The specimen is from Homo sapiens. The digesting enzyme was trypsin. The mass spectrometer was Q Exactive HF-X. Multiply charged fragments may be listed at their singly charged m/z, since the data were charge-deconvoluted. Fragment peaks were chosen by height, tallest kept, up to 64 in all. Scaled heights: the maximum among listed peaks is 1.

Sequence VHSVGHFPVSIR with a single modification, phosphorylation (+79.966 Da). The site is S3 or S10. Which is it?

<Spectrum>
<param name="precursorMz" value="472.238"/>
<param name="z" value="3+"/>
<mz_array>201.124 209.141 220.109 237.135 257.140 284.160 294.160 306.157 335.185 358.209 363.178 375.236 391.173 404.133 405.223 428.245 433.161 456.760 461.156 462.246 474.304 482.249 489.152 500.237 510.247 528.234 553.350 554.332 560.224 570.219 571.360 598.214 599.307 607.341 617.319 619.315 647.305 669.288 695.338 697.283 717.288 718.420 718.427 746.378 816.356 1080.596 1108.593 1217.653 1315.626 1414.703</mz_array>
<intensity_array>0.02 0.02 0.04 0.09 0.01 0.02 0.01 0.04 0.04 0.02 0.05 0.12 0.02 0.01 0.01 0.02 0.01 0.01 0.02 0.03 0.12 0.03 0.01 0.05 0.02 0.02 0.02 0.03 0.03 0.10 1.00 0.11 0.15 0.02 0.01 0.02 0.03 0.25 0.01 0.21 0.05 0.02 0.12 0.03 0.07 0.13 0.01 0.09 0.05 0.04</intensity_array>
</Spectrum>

y5 at 571.360, b6 at 697.283 and y6 at 718.427 will fit S3 but will not fit S10. It sits on S3: VHS(ph)VGHFPVSIR.

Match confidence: 99%
Assignments: 201.124 -> internal SI, 209.141 -> a2, 237.135 -> b2, 284.160 -> internal PVS, 306.157 -> b3-H3PO4, 358.209 -> y3-NH3, 375.236 -> y3, 404.133 -> b3, 405.223 -> b4-H3PO4, 428.245 -> y7++, 456.760 -> y8++, 461.156 -> internal HS(ph)VG, 462.246 -> b5-H3PO4, 474.304 -> y4, 553.350 -> y5-H2O, 554.332 -> y5-NH3, 560.224 -> b5, 571.360 -> y5, 599.307 -> b6-H3PO4, 669.288 -> a6, 697.283 -> b6, 718.427 -> y6, 746.378 -> b7-H3PO4, 1080.596 -> y10-H3PO4, 1217.653 -> y11-H3PO4, 1315.626 -> y11, 1414.703 -> precursor